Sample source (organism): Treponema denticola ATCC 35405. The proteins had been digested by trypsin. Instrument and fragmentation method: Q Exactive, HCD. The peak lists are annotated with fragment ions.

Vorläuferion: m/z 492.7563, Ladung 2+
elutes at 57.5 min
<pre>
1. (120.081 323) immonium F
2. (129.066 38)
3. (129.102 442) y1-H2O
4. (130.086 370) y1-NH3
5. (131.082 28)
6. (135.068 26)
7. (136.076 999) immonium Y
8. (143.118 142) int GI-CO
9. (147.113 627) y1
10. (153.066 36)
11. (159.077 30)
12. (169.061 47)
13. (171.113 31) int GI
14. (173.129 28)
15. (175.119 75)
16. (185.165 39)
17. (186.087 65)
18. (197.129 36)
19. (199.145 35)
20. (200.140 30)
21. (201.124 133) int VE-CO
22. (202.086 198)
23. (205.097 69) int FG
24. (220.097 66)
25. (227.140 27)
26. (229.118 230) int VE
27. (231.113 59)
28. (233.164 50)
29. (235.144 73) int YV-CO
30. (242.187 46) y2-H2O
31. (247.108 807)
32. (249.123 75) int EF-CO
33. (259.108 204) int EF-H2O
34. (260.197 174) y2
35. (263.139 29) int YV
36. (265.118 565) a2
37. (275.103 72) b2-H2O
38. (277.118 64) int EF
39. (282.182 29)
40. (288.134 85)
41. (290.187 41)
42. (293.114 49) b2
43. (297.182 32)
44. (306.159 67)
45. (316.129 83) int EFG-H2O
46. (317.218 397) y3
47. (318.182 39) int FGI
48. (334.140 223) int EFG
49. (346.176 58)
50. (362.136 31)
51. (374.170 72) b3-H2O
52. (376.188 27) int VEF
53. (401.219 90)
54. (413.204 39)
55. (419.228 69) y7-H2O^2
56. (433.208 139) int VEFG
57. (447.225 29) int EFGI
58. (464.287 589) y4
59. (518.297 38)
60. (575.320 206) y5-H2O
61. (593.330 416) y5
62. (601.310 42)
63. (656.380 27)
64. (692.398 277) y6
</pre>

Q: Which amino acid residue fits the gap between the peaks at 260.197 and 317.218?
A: Gap: 57.021 | Match: glycine (G) | Residue mass: 57.021

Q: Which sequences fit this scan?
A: EYVEFGIK [high, 99%]

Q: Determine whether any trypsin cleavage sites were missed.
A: No missed sites.